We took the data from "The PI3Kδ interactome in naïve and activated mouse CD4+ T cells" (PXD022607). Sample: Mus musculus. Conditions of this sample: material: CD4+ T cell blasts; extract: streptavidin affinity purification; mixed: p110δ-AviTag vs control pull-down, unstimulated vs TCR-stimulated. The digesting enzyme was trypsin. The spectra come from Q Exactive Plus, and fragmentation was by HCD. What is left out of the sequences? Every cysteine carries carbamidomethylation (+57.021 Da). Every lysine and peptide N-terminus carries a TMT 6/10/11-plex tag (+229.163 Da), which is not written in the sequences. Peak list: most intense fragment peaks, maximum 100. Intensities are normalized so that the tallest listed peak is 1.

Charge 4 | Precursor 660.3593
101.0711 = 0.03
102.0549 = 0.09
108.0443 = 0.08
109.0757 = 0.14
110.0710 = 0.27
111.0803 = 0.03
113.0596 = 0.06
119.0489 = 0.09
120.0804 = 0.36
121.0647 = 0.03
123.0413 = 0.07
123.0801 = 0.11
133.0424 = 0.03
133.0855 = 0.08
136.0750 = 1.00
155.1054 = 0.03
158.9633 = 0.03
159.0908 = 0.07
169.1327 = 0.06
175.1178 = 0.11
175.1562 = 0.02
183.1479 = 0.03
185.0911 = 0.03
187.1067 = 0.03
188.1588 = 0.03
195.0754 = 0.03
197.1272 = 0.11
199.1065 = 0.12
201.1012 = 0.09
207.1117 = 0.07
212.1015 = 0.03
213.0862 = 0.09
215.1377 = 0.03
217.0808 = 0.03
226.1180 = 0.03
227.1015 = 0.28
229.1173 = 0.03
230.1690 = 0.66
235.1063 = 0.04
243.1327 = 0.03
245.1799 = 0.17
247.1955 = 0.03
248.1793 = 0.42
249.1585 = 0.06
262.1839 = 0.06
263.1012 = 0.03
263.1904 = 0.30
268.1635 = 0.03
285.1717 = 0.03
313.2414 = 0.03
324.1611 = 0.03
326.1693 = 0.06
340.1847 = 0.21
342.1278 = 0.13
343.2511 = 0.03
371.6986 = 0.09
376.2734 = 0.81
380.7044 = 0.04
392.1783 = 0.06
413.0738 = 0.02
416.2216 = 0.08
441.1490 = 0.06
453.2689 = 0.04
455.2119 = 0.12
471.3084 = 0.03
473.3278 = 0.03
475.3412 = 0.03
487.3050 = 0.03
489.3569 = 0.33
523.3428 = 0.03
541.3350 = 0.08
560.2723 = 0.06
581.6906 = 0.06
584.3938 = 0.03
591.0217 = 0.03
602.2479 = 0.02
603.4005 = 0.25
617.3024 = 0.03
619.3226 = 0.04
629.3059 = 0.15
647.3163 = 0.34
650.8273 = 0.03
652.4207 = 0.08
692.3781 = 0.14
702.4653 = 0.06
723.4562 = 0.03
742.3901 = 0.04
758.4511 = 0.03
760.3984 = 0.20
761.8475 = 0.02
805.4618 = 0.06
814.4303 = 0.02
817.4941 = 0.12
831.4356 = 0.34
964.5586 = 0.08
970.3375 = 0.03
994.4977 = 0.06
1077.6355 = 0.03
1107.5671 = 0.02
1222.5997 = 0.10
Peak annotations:
102.05,immonium E
120.08,immonium F
136.08,immonium Y
185.09,int(DP-CO)
197.13,int(TL-H2O)
199.11,int(PE-CO)
207.11,int(AY-CO)
213.09,int(DP)
215.14,int(TL)
227.10,int(PE)
229.12,int(LD)
230.17,whole tag
235.11,int(AY)
243.13,int(EL)
245.18,y2^2+
263.10,int(FD)
326.17,int(LDP)
340.18,int(PEL)
342.13,int(DPE)
376.27,y1
392.18,int(YLD)
453.27,int(PELL)
455.21,int(LDPE)
489.36,y2
603.40,y3
619.32,a5
629.31,b5-H2O
647.32,b5
702.47,y4
742.39,b6-H2O
760.40,b6
817.49,y5
831.44,b7
964.56,y6
994.50,b8
1077.64,y7
1222.60,b10
Peptide call: DSGGTLAYLDPELLFDVNLK
Confidence: confident
Mods: only the fixed ones; Chemical formula: C115[13C]8H194N24[15N]2O37; Calculated mass: 2637.4307 Da; Precursor mass error: -8.6 ppm; Cleavages seen: 12 of 19; Protein: Receptor-interacting serine/threonine-protein kinase 3 (Ripk3, Q9QZL0); Location: 183-202; Protein's organism: Mus musculus; Residues whose order the peaks leave open: D1-T5, L9-D10, P11-L13